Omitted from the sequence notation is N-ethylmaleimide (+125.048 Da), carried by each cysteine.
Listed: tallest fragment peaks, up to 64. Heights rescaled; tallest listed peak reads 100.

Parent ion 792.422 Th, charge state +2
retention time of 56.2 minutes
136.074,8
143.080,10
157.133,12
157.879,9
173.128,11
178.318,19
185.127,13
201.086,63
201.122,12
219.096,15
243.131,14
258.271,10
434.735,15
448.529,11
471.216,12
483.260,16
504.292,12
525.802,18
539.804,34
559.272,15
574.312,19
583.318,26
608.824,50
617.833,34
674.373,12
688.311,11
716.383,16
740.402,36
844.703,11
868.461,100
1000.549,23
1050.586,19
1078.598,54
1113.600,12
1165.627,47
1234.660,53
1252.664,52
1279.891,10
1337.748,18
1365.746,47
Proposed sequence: AAAEQLRQPLSSIEA, probability 99%
Modifications: none
Protein: Transcriptional regulator (FGENESH: predicted gene_1.594, A0A0K3C7C8)
Precursor neutral mass: 1582.829 Da
Peak annotations:
136.074,8 ?
143.080,10 b2
157.133,12 ?
157.879,9 ?
173.128,11 internal LS-28
178.318,19 ?
185.127,13 ?
201.086,63 y2-18
201.122,12 internal LS
219.096,15 y2
243.131,14 internal IE
258.271,10 ?
434.735,15 b8^2
448.529,11 ?
471.216,12 b5
483.260,16 b9^2
504.292,12 ?
525.802,18 ?
539.804,34 b10^2
559.272,15 ?
574.312,19 b11-18^2
583.318,26 b11^2
608.824,50 ?
617.833,34 b12-18^2
674.373,12 b13-18^2
688.311,11 ?
716.383,16 y7
740.402,36 b7
844.703,11 ?
868.461,100 b8
1000.549,23 y9
1050.586,19 ?
1078.598,54 b10
1113.600,12 ?
1165.627,47 b11
1234.660,53 b12-18
1252.664,52 b12
1279.891,10 ?
1337.748,18 a13
1365.746,47 b13

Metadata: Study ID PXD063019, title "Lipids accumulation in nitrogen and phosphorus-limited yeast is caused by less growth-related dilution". The study's record names Yarrowia lipolytica and Rhodotorula toruloides. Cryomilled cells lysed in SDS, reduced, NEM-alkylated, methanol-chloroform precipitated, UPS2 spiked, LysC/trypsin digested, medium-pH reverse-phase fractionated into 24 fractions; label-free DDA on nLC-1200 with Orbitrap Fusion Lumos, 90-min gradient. Experimental condition: strain: IFO0880; material: cells; method: label-free data-dependent acquisition, Orbitrap Fusion Lumos. Digestion of the proteins employed trypsin. The experiment used HCD for fragmentation.